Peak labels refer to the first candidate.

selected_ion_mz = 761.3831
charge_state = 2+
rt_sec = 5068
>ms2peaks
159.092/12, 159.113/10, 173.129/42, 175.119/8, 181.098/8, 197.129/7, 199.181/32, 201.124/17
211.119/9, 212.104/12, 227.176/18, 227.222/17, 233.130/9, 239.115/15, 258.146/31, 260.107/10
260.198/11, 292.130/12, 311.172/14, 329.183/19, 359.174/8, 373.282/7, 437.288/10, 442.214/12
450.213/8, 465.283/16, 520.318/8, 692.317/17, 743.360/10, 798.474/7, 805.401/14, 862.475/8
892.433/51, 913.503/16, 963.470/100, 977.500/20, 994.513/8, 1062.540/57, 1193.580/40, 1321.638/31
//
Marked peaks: 175.119 (y1), 450.213 (y4), 692.317 (y6), 805.401 (y7), 892.433 (y8), 963.470 (y9), 1062.540 (y10), 1193.580 (y11), 1321.638 (y13), 201.124 (b2), 258.146 (b3), 329.183 (b4), 311.172 (b4-H2O), 442.214 (b5-H2O), 173.129 (a2), 260.107 (internal GAM), 359.174 (internal GAMV)
Ranked matches:
1) SIGAMVASLNQGMSR - 99%
Formula: C61H108N20O21S2; Calculated mass: 1520.7439 Da; Precursor mass error: +5.1 ppm; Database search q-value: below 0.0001; From protein: Piwi-like protein 1 (piwil1, Q8UVX0); Organism: Danio rerio

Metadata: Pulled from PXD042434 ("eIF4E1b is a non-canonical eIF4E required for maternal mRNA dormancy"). Species sampled: Danio rerio. Digested with trypsin. MS2 fragmentation method: HCD.